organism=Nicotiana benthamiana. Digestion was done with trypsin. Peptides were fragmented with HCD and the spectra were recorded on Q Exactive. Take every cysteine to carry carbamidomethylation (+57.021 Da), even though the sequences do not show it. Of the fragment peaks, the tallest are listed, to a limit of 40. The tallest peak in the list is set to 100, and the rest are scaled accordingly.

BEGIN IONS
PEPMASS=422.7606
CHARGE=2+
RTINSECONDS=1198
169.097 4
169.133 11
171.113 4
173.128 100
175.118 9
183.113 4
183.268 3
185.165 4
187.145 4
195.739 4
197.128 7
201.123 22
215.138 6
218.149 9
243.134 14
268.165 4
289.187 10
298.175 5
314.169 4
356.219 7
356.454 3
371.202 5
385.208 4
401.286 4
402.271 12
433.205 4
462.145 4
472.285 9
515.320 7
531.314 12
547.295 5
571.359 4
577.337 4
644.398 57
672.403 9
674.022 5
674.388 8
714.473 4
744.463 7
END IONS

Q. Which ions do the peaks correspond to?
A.
- 218.149: y2
- 289.187: y3
- 402.271: y4
- 531.314: y5
- 644.398: y6
- 201.123: b2
- 183.113: b2-H2O
- 173.128: a2
- 215.138: internal LE-CO
- 243.134: internal LE
- 314.169: internal ELA
- 356.219: internal LEL
- 385.208: internal ELAA

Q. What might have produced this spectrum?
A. TVLELAAK
Probability correct: 99%
Lower-ranked matches: n/a

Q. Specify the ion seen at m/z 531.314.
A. It is y5 at m/z 531.314: the last 5 residues (ELAAK), charge 1+.

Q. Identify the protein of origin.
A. Aldehyde dehydrogenase family 2 member B4, mitochondrial isoform X1 (LOC107783944, A0A1S3Z7K9, Nicotiana tabacum), residues 287 to 294.

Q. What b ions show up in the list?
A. b2.